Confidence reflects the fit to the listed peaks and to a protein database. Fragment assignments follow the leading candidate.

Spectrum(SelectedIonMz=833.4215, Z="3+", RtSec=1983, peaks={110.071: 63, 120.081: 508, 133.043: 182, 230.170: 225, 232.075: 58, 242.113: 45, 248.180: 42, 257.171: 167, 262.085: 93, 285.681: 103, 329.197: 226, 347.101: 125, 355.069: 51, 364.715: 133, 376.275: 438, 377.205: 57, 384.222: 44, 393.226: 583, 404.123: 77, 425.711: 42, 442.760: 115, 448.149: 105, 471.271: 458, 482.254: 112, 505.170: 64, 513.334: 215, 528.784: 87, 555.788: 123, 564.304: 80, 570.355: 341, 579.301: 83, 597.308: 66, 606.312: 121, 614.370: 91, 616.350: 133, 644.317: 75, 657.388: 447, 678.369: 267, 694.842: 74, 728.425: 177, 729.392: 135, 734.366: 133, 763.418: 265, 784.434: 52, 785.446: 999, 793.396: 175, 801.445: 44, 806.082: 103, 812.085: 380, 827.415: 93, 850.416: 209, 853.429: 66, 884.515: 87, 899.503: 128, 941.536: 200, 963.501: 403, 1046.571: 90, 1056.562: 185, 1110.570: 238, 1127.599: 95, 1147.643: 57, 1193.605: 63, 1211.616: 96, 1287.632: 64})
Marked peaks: 376.275 y1, 513.334 y2, 257.171 y2^2, 570.355 y3, 285.681 y3^2, 657.388 y4, 329.197 y4^2, 728.425 y5, 364.715 y5^2, 785.446 y6, 393.226 y6^2, 884.515 y7, 442.760 y7^2, 941.536 y8, 471.271 y8^2, 1056.562 y9, 528.784 y9^2, 1127.599 y10, 564.304 y10^2, 1287.632 y11, 644.317 y11^2, 694.842 y12^2, 853.429 y15^2, 377.205 b1, 579.301 b3, 678.369 b4, 793.396 b5, 850.416 b6, 963.501 b7, 1110.570 b8, 1211.616 b9, 384.222 y6-H2O^2, 555.788 y10-NH3^2, 614.370 b4-CH4SO, 729.392 b5-CH4SO, 899.503 b7-CH4SO, 1046.571 b8-CH4SO, 1193.605 b9-H2O, 812.085 p-CH4SO^3, 827.415 p-H2O^3, 232.075 C[+57.0215]A internal, 262.085 TC[+57.0215] internal, 347.101 C[+57.0215]AD internal, 404.123 C[+57.0215]ADG internal, 448.149 TC[+57.0215]AD internal, 110.071 immonium H, 120.081 immonium F, 133.043 immonium C(cam), 230.170 whole tag
Plausible peptides:
1) [+229.1629]-M[+15.9949]TTVN[+0.9840]GLFTC[+57.0215]ADGVGASGHK[+229.1629]	near certain, 99%
Mods: a TMT 6/10/11-plex tag on the N-terminus, oxidation on M1, deamidation on N5, carbamidomethylation on C10 and a TMT 6/10/11-plex tag on K20
Monoisotopic mass: 2497.2347 Da
Precursor error: +3.2 ppm
Backbone bonds with an ion: 18 of 19

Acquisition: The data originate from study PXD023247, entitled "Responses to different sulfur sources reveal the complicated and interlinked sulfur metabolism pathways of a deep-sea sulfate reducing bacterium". Organism of origin: Oceanidesulfovibrio marinus. The sample: run type: fraction series; strain: CS1; material: cells. Protein cleavage by trypsin. For these measurements the instrument was Q Exactive Plus and fragmentation was done by HCD.